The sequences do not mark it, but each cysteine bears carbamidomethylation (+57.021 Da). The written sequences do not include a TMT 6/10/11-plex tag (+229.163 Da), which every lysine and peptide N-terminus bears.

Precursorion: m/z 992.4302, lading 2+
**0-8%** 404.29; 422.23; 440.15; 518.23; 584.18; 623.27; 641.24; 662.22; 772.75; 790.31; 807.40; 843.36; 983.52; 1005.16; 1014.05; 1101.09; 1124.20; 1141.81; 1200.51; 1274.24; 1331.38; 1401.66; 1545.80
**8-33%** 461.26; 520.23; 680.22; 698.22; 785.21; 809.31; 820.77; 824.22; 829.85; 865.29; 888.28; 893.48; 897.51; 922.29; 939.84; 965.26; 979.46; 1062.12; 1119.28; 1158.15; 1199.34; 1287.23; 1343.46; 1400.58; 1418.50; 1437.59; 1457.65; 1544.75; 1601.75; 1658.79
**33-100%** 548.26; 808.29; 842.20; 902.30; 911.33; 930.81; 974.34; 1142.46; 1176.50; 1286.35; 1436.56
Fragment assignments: 440.15: y5; 584.18: y7 +GS; 641.24: y8 +G; 698.22: y9 +G; 785.21: y10 +S; 842.20: y11 +G; 1005.16: y12 +Y; 1062.12: y13 +G; 1119.28: y14 +G; 1176.50: y15 +G; 1436.56: y17 +PY; 404.29: b2 +SS; 461.26: b3 +G; 548.26: b4 +S; 808.29: b6 +PY; 865.29: b7 +G; 922.29: b8 +G; 979.46: b9 +G; 1142.46: b10 +Y; 1199.34: b11 +G; 1286.35: b12 +S; 1343.46: b13 +G; 1400.58: b14 +G; 1457.65: b15 +G; 1544.75: b16 +S; 1601.75: b17 +G; 1658.79: b18 +G; 422.23: y5-18; 623.27: y8-18; 680.22: y9-18; 824.22: y11-18; 1418.50: y17-18; 790.31: b6-18; 520.23: a4; 983.52: p-18^2; 809.31: b6 isotope; 843.36: y11 isotope; 1200.51: b11 isotope; 1287.23: b12 isotope; 1401.66: b14 isotope; 1437.59: y17 isotope; 1545.80: b16 isotope
Likeliest peptide: SSGSPYGGGYGSGGGSGGYGS, probability 0.99
Theoretical neutral mass: 1982.8445 Da | Share of listed intensity explained: 68% | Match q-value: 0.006 | Protein: Heterogeneous nuclear ribonucleoprotein A3 (HNRNPA3, P51991) | Protein's organism: Homo sapiens | Precursor neutral mass: 1982.846 Da

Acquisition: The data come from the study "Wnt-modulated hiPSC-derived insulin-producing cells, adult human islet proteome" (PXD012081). The sample is from Homo sapiens. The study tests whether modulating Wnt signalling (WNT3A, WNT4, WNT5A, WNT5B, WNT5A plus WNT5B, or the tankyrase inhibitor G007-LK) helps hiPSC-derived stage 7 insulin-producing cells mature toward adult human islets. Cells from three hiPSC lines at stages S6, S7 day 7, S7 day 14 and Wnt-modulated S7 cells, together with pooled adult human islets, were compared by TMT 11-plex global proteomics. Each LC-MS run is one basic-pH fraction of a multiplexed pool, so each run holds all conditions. Sample details: run type: fraction series; material: hiPSC-derived pancreatic endocrine cells and adult pancreatic islets (mixed in TMT pool); extract: basic pH reversed-phase peptide fraction. The proteins underwent trypsin digestion. Fragment spectra were generated by CID and measured on Orbitrap Fusion. Fragment m/z values are accurate only to about 0.5.